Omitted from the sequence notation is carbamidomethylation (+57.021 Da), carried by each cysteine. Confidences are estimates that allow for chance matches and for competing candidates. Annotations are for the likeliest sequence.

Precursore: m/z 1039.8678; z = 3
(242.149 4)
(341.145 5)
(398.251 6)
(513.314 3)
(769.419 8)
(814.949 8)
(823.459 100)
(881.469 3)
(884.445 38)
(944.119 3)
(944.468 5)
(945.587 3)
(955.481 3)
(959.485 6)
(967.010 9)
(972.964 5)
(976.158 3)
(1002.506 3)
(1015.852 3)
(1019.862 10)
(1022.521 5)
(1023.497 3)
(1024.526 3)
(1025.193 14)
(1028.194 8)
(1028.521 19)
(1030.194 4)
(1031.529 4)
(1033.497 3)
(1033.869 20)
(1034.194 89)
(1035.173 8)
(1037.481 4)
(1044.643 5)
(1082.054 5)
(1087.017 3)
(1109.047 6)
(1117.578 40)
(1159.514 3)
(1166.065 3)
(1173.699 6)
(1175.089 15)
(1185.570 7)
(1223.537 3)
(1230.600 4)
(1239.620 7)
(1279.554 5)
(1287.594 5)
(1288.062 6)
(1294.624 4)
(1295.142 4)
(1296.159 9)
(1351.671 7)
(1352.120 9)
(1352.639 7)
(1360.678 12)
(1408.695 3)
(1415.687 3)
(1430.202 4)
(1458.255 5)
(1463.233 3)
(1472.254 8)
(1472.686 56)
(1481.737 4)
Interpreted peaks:
y14 2+	823.459
precursor-NH3 3+	1034.194
b13	1472.686
y20 2+	1117.578
b7	884.445
precursor-H2O 3+	1033.869
y21 2+	1175.089
y24 2+	1360.678
y17 2+	967.010
y23 2+	1296.159
y14-NH3 2+	814.949
b6	769.419
b26 2+	1472.254
b24 2+	1351.671
y22 2+	1239.620
b10	1185.570
y25 3+	959.485
y10	1173.699
b3	398.251
y20-NH3 2+	1109.047
y18-H2O 2+	1022.521
b17 2+	972.964
y19 2+	1082.054
y9	1044.643
b2	242.149
b22 2+	1230.600
y25-NH3 2+	1430.202
y18 2+	1031.529
b18 2+	1037.481
b23 2+	1294.624
b25 2+	1415.687
b19 2+	1087.017
b26-H2O 2+	1463.233
y8	945.587
y4-NH3	513.314
b8	955.481
Best match: LQRELEDATETADAMNREVSSLKNKLR
Estimated confidence: 99%
Lower-ranked matches: n/a
Calculated mass: 3116.5884 Da; Cleavages seen: 18 of 26; Protein: Myosin-9 (MYH9, P35579); Position in protein: 1896-1922; Taxon: Homo sapiens; Measured neutral mass: 3116.582 Da; Order not shown by the fragments: L1-Q2, T11-D13, A14-R17, S20-L22

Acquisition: Material from Homo sapiens was analysed. Sample details: clinical group: rheumatoid arthritis; material: CD14+ monocytes; method: LC-MS/MS Q Exactive. Protease for the digest: trypsin. Fragmentation used: HCD.